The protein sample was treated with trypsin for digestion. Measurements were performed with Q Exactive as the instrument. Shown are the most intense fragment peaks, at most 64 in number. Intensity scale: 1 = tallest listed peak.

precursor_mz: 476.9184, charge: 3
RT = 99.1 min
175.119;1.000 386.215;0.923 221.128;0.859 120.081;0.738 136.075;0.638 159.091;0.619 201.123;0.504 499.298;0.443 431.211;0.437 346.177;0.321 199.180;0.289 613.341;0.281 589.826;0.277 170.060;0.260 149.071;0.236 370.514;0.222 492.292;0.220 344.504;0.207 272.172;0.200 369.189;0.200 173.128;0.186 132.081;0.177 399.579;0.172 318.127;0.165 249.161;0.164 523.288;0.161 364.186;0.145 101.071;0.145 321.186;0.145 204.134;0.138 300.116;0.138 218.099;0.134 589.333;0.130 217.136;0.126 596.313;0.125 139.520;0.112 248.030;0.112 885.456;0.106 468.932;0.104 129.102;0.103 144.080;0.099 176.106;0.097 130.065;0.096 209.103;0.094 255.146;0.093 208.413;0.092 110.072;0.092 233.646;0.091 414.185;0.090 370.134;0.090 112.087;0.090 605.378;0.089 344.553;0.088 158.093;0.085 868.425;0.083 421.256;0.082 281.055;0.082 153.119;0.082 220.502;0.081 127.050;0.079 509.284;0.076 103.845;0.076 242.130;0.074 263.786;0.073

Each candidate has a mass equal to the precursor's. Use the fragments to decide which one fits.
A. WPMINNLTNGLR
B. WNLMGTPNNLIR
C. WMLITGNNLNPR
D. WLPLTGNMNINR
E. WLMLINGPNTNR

C, i.e. WMLITGNNLNPR. b and y ions with a match: 1 for A, 1 for B, 8 for C, 1 for D and 3 for E.

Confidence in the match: 0.99
Ions assigned: 112.09: imm(R-NH3), 158.09: y1-NH3, 159.09: imm(W), 175.12: y1, 255.15: y2-NH3, 272.17: y2, 300.12: b2-H2O, 318.13: b2, 369.19: y3-NH3, 386.22: y3, 431.21: b3, 499.30: y4, 596.31: y5-NH3, 613.34: y5, 868.43: y8-NH3, 885.46: y8